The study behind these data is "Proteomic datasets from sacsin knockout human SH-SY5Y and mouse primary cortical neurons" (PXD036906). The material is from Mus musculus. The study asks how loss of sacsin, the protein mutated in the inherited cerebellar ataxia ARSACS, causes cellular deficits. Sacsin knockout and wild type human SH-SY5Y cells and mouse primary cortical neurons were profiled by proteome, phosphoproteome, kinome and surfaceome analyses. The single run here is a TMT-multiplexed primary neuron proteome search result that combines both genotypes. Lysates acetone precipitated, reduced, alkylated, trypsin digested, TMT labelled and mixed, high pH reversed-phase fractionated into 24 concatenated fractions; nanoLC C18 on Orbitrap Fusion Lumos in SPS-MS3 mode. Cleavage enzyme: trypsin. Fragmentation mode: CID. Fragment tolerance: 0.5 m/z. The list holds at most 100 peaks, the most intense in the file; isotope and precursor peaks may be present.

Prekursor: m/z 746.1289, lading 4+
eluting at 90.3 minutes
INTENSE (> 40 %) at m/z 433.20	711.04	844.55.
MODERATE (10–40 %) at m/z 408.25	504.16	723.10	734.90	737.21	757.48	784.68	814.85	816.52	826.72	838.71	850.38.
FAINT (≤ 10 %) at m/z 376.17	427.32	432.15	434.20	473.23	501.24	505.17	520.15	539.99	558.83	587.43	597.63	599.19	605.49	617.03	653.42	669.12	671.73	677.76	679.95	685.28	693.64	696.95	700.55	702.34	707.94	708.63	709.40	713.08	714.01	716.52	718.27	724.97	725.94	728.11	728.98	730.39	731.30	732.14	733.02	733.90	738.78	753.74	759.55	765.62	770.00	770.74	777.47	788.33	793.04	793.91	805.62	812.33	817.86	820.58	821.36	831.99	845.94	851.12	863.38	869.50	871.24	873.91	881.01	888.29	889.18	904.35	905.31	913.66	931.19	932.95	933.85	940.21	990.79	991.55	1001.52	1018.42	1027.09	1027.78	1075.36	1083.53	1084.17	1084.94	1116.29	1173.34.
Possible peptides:
1) (+229.16)-YSYNPFDGPNENPEAELPLTAGK(+229.16) (0.99)
Modified residues: a TMT 6/10/11-plex tag on the N-terminus and a TMT 6/10/11-plex tag on K23
Theoretical neutral mass: 2980.4860 Da
Precursor mass error: +0.2 ppm
Explained intensity: 22%
Backbone bonds with an ion: 8 of 22
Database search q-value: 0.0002
Protein's organism: Mus musculus
Neutral mass: 2980.486 Da
Residues whose order the peaks leave open: Y1-F6, D7-E11, P13-L17, P18-L19
Labelled peaks: 433.20 [y2+], 757.48 [b11++ or b4+], 814.85 [b12++], 504.16 [y3+], 734.90 [y12++], 408.25 [y6++], 434.20 [y2+ isotope], 605.49 [y4+], 376.17 [y1+], 1001.52 [b6+], 505.17 [y3+ isotope]